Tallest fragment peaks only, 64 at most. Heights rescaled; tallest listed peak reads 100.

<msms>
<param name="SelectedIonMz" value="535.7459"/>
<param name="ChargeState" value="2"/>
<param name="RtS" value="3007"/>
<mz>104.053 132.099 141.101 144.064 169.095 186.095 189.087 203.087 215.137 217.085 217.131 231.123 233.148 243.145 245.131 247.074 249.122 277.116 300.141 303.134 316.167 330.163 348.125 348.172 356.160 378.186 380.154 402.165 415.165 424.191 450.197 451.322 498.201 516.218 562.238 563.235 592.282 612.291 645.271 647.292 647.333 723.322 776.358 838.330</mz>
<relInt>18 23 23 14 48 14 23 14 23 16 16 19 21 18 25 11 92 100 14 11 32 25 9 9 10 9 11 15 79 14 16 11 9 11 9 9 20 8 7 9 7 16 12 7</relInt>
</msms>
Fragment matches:
233.148,y2 +TL
348.172,y3 +D
277.116,b2 +FE
424.191,b3 +F
592.282,b5 +PA
723.322,b6 +M
838.330,b7 +D
215.137,y2-H2O
330.163,y3-H2O
776.358,y7-H2O
249.122,a2
415.165,internal PAMD
104.053,immonium M
Candidates, best first:
#1 FEFPAMDTL (98%)
Cleavages seen: 5 of 8; Measured neutral mass: 1069.477 Da; Residues the ladder does not order: F1-E2, P4-A5, T8-L9

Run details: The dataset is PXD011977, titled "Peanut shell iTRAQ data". The sample under study is from Arachis hypogaea. The peptides come from proteins digested with trypsin. Acquisition was done on TripleTOF 5600.